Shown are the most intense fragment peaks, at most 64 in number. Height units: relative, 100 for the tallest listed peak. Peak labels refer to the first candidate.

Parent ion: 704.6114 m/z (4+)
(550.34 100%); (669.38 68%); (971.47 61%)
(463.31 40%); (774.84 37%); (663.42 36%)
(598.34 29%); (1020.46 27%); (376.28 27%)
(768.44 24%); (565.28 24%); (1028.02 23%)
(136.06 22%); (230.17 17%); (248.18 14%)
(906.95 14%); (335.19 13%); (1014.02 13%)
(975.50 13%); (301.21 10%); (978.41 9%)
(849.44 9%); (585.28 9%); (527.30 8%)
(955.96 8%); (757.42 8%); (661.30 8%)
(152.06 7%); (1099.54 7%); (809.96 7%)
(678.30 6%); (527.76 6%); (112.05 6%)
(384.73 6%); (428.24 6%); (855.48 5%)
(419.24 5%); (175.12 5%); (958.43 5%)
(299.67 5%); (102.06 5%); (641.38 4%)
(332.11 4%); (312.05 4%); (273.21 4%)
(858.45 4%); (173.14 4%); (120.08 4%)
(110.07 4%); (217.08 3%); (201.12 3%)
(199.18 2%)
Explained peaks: 102.06 imm. E, 201.12 int(LS), 217.08 int(SE), 230.17 intact tag, 273.21 a(1), 301.21 b(1), 332.11 int(SED), 376.28 y(1), 463.31 y(2), 527.30 b(3), 550.34 y(3), 598.34 b(4), 641.38 a(5), 663.42 y(4), 669.38 b(5), 757.42 b(11) 2+, 768.44 b(6), 809.96 y(11)-H3PO4 2+, 849.44 b(13)-H3PO4 2+, 855.48 b(7), 906.95 b(14)-H3PO4 2+, 971.47 b(15)-H3PO4 2+, 975.50 y(14)-H3PO4 2+, 1020.46 b(15) 2+, 1028.02 b(16)-H3PO4 2+, 1099.54 b(9)
Candidates:
1. [+229.1629]-APEAAVSEDGK[+229.1629]S[+79.9663]DDELLSSK[+229.1629] | 99%
Modified residues: a TMT 6/10/11-plex tag on the N-terminus, a TMT 6/10/11-plex tag on K11, phosphorylation on S12 and a TMT 6/10/11-plex tag on K20
Formula: C108[13C]12H199N25[15N]3O46P
Error: +0.7 ppm
Intensity explained: 70%
Bonds covered: 13 of 19
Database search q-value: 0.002
Taxon: Homo sapiens
Neutral mass: 2814.416 Da
Order taken from the database: P2-E3, E8-D9, G10-K11, S12-E15

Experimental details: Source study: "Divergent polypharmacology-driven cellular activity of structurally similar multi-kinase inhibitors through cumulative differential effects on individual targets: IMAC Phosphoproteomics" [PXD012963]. Organism: Homo sapiens. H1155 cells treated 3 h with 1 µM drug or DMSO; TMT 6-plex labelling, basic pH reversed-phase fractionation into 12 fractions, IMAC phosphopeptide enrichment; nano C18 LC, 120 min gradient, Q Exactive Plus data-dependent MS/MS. Experimental condition: strain: NCI-H1155; material: cells; health: lung cancer cell line; dose: 1 µM; time: 3 h; extract: IMAC phosphopeptide enrichment; tmt channels: DMSO vehicle, foretinib, cabozantinib (duplicates each). Digest: trypsin.